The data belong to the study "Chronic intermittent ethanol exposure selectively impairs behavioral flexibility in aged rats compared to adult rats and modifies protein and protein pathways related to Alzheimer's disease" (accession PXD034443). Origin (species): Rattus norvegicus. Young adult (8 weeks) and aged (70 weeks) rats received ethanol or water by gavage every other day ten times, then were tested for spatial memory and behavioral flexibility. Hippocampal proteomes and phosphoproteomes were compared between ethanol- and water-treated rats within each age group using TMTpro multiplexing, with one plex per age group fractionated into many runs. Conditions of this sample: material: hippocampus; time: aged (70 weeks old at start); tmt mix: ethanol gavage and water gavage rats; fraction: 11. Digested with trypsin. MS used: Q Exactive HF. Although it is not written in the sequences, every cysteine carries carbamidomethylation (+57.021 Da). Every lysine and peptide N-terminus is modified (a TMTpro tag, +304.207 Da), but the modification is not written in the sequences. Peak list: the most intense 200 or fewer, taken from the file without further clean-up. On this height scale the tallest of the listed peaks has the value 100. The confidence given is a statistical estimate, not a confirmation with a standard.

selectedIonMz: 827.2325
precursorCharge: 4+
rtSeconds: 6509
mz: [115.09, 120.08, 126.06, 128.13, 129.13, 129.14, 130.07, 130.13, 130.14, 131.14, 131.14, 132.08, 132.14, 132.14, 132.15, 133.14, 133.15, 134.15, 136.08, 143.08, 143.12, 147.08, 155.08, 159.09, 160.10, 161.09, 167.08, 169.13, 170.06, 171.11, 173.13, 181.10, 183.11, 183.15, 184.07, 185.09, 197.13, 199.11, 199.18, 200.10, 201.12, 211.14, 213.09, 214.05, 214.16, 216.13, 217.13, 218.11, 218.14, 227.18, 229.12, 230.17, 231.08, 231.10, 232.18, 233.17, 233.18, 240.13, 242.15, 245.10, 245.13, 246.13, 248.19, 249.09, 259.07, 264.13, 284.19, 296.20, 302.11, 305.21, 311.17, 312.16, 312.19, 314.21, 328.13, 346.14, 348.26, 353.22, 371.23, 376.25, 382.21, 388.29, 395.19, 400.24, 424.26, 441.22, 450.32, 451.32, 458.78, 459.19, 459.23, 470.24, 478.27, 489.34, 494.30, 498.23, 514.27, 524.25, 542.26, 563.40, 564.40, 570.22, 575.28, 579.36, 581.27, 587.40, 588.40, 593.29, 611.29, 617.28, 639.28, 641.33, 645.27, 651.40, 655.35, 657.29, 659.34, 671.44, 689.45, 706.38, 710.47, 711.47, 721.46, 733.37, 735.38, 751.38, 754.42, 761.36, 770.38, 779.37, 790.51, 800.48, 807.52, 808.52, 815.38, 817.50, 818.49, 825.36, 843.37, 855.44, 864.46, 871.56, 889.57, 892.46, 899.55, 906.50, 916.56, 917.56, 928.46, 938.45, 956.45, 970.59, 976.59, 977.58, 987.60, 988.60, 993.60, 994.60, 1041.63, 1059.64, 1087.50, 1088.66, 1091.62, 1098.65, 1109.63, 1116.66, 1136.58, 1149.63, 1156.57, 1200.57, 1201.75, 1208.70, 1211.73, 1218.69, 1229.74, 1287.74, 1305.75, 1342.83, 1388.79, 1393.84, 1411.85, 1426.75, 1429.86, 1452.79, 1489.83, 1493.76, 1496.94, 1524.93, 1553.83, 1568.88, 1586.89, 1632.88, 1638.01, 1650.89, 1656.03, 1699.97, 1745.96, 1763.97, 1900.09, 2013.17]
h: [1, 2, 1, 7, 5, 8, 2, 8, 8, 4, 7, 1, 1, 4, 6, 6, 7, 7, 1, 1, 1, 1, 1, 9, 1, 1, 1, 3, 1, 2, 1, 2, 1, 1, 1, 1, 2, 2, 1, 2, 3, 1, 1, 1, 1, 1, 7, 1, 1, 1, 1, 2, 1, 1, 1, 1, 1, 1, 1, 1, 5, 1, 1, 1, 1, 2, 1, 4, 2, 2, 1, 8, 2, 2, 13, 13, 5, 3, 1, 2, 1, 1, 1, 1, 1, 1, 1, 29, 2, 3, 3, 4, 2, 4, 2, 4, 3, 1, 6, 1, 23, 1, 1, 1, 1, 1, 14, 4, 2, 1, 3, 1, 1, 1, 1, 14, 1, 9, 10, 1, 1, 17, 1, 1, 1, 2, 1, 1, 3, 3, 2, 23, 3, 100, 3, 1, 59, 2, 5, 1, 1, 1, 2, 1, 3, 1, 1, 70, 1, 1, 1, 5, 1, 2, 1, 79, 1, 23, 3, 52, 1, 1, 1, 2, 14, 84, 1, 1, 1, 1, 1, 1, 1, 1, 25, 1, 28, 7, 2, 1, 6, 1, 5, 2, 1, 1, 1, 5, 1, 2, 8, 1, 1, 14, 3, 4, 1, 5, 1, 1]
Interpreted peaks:
mz,ion
451.32,y1 +K
564.40,y2 +L
711.47,y3 +F
808.52,y4 +P
994.60,y5 +W
1109.63,y6 +D
1208.70,y7 +V
1305.75,y8 +P
1452.79,y9 +M(ox)
1553.83,y10 +T
1650.89,y11 +P
1763.97,y12 +L
376.25,b1 +A
489.34,b2 +L
588.40,b3 +V
689.45,b4 +T
818.49,b5 +E
917.56,b6 +V
988.60,b7 +A
1059.64,b8 +A
1116.66,b9 +G
1229.74,b10 +L
1342.83,b11 +L
1429.86,b12 +S
1656.03,b14 +LL
977.58,y5-17
1091.62,y6-18
1287.74,y8-18
1388.79,y9-64
1489.83,y10-64
1586.89,y11-64
1632.88,y11-18
1699.97,y12-64
1745.96,y12-18
1900.09,y14-64
2013.17,y15-64
671.44,b4-18
800.48,b5-18
899.55,b6-18
970.59,b7-18
1041.63,b8-18
1098.65,b9-18
1211.73,b10-18
1411.85,b12-18
1524.93,b13-18
1638.01,b14-18
348.26,a1
889.57,a6
1088.66,a9
1201.75,a10
115.09,int(AA-28)
143.08,int(AA)
143.12,int(VA-28)
169.13,int(PV-28)
171.11,int(VA)
173.13,int(VT-28)
181.10,int(PT-18)
183.11,int(VT-18)
183.15,int(LP-28)
197.13,int(PV)
199.11,int(PT)
199.18,int(LL-28)
200.10,int(AAG)
201.12,int(VT)
211.14,int(LP)
213.09,int(TE-18)
217.13,int(PF-28)
227.18,int(LL)
229.12,int(EV)
231.08,int(TM(ox)-18)
231.10,int(TE)
242.15,int(VAA)
245.10,int(M(ox)P)
245.13,int(PF)
249.09,int(TM(ox))
296.20,int(LVT-18)
302.11,int(DW)
312.16,int(PVD)
314.21,int(LVT)
328.13,int(PTM(ox)-18)
346.14,int(PTM(ox))
371.23,int(GLLS)
459.19,int(M(ox)PVD)
459.23,int(LPTM(ox))
498.23,int(PVDW)
542.26,int(PTM(ox)PV)
657.29,int(PTM(ox)PVD)
120.08,imm(F)
159.09,imm(W)
305.21,intact tag
128.13,reporter ion
129.13,reporter ion
129.14,reporter ion
130.13,reporter ion
130.14,reporter ion
131.14,reporter ion
131.14,reporter ion
132.14,reporter ion
132.14,reporter ion
132.15,reporter ion
133.14,reporter ion
133.15,reporter ion
134.15,reporter ion
160.10,imm(W) M+1
218.14,int(PF-28) M+1
246.13,int(PF) M+1
Match: ALVTEVAAGLLSLLPTM(ox)PVDWPFLK (very strong)
PTMs: oxidation on M17 | Molecular formula: C144[13C]14H255N29[15N]4O40S | Error: +0.1 ppm | Bonds covered: 24 of 24 | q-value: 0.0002 | Protein match: Wolframin ER transmembrane glycoprotein (Wfs1, E9PT53) | Protein's organism: Rattus norvegicus | Precursor neutral mass: 3304.901 Da